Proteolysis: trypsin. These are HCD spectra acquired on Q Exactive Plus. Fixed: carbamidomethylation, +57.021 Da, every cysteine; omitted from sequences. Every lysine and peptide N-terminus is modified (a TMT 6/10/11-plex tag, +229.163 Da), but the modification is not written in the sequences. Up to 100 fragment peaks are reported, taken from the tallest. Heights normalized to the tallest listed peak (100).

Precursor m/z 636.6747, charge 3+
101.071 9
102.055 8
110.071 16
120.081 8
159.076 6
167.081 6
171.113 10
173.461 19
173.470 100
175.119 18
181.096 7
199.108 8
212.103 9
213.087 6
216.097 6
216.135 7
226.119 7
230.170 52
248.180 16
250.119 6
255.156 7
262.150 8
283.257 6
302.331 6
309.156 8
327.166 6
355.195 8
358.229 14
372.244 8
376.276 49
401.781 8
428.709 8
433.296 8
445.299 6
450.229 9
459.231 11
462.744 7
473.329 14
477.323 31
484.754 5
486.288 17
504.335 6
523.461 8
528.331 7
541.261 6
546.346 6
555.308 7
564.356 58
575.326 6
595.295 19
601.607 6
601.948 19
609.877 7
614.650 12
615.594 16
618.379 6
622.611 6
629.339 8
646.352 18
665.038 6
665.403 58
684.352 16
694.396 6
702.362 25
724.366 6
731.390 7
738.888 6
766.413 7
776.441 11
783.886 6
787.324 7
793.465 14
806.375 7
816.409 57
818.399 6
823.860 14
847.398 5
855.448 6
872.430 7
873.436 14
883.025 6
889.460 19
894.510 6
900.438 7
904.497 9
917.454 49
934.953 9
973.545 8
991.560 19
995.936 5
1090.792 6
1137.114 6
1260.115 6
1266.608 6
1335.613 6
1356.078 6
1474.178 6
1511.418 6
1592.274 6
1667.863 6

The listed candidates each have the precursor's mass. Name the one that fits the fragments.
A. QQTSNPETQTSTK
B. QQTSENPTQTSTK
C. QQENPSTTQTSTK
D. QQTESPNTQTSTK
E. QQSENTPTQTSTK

QQSENTPTQTSTK, labeled E. Totals of matched b and y ions: 8 for A, 10 for B, 8 for C, 8 for D and 12 for E.

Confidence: 99%
What each peak is: imm(Q) = 101.071 | imm(E) = 102.055 | whole tag = 230.170 | internal PTQ-H2O = 309.156 | internal PTQ = 327.166 | b1 = 358.229 | y1 = 376.276 | y2 = 477.323 | b2 = 486.288 | y3-H2O = 546.346 | b3-H2O = 555.308 | y3 = 564.356 | y4 = 665.403 | b4-H2O = 684.352 | b4 = 702.362 | y5-NH3 = 776.441 | y5 = 793.465 | b5 = 816.409 | a6 = 889.460 | y6 = 894.510 | b6 = 917.454 | y7-H2O = 973.545 | y7 = 991.560